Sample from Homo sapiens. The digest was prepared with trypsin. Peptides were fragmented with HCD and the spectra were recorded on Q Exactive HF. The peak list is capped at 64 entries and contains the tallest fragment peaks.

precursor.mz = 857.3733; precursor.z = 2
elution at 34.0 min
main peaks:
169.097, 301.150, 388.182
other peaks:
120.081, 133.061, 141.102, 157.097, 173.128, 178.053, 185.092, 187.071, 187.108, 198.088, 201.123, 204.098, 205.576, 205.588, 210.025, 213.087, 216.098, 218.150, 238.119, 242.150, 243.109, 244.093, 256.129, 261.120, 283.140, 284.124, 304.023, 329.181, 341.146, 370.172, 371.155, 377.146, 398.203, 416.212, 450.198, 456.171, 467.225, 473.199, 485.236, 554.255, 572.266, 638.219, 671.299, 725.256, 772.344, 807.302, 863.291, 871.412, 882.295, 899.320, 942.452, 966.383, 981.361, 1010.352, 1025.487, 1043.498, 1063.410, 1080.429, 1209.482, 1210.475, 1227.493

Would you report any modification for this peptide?
Yes. To be listed: carbamidomethylation on C7.

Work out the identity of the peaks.
133.061: y1 +N; 204.098: y2 +A; 301.150: y3 +P; 388.182: y4 +S; 201.123: b2 +SL; 329.181: b3 +Q; 416.212: b4 +S; 966.383: b9; 1080.429: b10 +N; 1227.493: b11 +F; 187.071: y2-NH3; 283.140: y3-H2O; 284.124: y3-NH3; 370.172: y4-H2O; 371.155: y4-NH3; 398.203: b4-H2O; 485.236: b5-H2O; 572.266: b6-H2O; 1209.482: b11-H2O; 1210.475: b11-NH3; 173.128: a2; 141.102: int(PA-CO); 157.097: int(SP-CO); 169.097: int(PA); 185.092: int(SP); 187.108: int(VS); 198.088: int(QS-H2O); 216.098: int(QS); 238.119: int(SPA-H2O); 242.150: int(LQ); 256.129: int(SPA); 377.146: int(DNF); 120.081: Imm-F

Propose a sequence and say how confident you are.
- SLQSSSC(cam)TDNFVSPAN	almost certain

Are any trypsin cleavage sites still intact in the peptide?
Missed sites: 0.

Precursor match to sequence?
Computed m/z 857.3729, giving +0.5 ppm error.